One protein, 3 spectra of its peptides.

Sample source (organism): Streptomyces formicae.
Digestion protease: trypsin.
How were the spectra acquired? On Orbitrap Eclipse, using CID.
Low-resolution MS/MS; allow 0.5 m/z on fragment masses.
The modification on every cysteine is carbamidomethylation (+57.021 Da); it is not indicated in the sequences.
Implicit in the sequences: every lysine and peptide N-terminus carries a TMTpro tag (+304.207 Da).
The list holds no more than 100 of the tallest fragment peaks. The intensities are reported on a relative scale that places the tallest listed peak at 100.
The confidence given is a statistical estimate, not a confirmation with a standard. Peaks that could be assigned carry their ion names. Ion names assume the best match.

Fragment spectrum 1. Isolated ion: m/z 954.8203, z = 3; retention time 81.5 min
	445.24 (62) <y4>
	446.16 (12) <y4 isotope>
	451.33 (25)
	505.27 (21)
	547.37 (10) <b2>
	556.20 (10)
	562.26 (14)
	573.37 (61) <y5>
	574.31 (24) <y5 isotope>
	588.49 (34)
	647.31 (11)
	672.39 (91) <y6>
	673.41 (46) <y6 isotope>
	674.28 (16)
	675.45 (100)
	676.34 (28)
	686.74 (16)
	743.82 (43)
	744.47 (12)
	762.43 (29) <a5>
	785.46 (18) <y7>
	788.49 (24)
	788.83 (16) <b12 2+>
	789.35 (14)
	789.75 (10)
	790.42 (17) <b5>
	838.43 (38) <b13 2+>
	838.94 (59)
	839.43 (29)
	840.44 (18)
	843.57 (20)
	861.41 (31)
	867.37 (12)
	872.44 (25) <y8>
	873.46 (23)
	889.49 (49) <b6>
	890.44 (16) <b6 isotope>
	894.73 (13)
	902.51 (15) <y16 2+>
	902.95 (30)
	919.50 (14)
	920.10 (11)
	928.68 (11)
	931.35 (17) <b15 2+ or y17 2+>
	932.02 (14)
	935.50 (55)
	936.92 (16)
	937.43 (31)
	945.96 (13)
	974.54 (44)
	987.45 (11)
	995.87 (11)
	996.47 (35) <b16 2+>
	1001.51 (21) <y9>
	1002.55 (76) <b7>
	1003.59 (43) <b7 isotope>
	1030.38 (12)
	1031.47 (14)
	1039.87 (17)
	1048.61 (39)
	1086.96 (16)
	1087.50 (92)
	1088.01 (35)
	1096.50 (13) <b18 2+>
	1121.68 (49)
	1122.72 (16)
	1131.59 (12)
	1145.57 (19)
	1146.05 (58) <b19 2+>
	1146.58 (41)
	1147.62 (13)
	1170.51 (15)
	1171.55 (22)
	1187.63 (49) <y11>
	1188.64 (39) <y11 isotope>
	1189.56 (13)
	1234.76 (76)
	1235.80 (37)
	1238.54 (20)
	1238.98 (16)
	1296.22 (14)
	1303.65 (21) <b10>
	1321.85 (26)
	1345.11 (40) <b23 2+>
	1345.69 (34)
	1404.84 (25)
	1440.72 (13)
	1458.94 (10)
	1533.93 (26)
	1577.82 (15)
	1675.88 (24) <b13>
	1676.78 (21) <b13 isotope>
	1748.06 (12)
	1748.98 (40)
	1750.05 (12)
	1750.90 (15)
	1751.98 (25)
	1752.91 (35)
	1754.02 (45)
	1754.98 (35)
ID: IEDGAVIGDECLVGEESIVQGNVR (confidence 99%)

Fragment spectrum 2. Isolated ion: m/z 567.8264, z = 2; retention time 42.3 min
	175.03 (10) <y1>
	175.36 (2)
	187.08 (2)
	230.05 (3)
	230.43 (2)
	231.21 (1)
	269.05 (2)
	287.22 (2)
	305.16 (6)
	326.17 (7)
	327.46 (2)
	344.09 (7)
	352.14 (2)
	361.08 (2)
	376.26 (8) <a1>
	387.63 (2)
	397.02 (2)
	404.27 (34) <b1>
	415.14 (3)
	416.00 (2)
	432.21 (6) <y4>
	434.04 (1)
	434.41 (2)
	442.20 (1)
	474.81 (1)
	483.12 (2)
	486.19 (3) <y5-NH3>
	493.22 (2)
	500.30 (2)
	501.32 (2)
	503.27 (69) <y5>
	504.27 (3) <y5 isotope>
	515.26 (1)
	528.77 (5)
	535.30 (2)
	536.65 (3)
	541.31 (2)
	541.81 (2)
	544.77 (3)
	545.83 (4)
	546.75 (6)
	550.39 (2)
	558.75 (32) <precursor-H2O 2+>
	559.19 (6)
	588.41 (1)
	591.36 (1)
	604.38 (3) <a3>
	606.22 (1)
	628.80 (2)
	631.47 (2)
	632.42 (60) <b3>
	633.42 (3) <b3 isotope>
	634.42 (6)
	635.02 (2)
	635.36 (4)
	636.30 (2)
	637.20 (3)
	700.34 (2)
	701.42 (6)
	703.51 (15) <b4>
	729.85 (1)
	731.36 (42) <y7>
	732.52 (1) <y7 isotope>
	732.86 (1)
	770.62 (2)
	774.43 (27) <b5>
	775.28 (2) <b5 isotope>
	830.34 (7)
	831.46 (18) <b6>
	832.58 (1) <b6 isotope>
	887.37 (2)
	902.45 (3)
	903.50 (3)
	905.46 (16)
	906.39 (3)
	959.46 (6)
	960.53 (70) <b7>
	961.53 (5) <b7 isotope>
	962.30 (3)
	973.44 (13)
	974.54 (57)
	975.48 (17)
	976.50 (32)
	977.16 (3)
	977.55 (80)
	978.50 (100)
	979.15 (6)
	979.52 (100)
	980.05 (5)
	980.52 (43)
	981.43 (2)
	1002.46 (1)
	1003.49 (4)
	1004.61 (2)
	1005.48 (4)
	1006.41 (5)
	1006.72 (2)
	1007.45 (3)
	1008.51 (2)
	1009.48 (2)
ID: VVEAAGER (confidence 99%)

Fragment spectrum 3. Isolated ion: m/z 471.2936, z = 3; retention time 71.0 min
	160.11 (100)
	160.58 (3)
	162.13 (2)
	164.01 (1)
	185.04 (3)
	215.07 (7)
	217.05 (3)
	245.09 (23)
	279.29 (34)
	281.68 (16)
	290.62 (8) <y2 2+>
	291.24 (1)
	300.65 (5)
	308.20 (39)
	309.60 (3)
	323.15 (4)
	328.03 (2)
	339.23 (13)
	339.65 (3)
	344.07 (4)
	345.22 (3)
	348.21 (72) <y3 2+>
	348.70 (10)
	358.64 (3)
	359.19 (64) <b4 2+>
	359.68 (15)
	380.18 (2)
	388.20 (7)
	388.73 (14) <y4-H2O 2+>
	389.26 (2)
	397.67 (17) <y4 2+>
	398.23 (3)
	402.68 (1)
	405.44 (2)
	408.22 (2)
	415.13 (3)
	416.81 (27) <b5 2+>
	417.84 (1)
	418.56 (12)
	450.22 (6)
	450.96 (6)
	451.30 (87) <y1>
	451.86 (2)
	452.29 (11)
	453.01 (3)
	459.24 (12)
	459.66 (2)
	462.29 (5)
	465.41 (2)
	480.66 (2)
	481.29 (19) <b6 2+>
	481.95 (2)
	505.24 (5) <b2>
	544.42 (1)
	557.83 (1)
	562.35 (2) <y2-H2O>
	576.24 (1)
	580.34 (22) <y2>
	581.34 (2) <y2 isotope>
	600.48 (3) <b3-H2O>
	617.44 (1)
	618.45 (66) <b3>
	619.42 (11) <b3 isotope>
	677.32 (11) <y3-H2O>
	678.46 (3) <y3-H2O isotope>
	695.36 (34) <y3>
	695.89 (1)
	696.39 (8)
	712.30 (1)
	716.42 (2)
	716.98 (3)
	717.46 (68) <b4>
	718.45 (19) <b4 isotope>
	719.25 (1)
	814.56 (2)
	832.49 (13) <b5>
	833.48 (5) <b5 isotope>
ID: LSLVDEK (confidence 99%)

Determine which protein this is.
Mannose-1-phosphate guanylyltransferase / Phosphomannomutase (KY5_1117c, A0A291Q3S1).

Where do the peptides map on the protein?
IEDGAVIGDECLVGEESIVQGNVR (334-357), LSLVDEK (625-631), VVEAAGER (767-774).

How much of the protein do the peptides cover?
The peptides cover 39 of the 831 residues, i.e. 5%.